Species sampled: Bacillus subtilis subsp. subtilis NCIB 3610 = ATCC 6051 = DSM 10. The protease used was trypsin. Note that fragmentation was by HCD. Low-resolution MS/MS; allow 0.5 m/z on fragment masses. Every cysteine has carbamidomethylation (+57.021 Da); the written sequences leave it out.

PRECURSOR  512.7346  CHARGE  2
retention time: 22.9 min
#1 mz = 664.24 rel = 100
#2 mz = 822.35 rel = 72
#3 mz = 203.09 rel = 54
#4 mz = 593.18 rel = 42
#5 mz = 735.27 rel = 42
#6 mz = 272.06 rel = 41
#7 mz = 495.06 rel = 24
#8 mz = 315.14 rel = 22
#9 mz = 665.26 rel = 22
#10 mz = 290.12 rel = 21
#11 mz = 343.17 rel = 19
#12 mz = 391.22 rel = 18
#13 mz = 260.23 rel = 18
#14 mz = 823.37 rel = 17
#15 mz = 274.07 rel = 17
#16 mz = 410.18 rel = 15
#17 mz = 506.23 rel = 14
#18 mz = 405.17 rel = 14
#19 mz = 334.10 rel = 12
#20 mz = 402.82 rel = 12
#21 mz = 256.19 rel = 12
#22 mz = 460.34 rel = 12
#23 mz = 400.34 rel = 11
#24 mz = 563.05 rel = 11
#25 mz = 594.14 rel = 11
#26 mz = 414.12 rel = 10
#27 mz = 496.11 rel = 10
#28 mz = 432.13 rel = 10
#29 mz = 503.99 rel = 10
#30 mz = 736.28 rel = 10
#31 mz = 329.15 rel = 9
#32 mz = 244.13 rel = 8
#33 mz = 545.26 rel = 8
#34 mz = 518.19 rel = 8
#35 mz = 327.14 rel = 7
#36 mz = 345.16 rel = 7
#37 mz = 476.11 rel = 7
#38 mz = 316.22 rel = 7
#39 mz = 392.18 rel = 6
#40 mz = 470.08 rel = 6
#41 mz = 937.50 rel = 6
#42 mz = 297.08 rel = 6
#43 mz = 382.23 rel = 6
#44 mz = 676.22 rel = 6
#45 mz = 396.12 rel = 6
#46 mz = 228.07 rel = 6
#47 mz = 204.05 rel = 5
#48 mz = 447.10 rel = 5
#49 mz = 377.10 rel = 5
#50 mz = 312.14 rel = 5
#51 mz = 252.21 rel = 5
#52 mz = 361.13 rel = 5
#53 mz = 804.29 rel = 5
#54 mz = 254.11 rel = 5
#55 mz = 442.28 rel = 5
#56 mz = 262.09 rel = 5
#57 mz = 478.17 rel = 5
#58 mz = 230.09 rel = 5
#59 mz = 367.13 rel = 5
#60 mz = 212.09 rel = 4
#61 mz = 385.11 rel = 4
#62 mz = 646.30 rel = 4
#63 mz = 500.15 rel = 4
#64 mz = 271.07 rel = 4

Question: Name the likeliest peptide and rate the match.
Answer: SDSAASDMIK
Confidence: near certain
Could also be: -

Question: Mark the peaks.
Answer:
y6: 664.24
y8: 822.35
b2: 203.09
y5: 593.18
y7: 735.27
b3-18: 272.06
y6 isotope: 665.26
b3: 290.12
b4-18: 343.17
y3: 391.22
y2: 260.23
y8 isotope: 823.37
y4: 506.23
y5 isotope: 594.14
b5-18: 414.12
b5: 432.13
precursor-18^2+: 503.99
y7 isotope: 736.28
y3 isotope: 392.18
y9: 937.50
y5^2+: 297.08
b4: 361.13
y8-18: 804.29
a3: 262.09
y6-18: 646.30

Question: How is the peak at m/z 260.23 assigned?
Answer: The ion y2 accounts for m/z 260.23: the last 2 residues (IK), charge 1+.

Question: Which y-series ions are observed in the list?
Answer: y2, y3, y4, y5, y6, y7, y8 and y9.

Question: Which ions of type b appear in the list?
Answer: b2, b3, b4 and b5.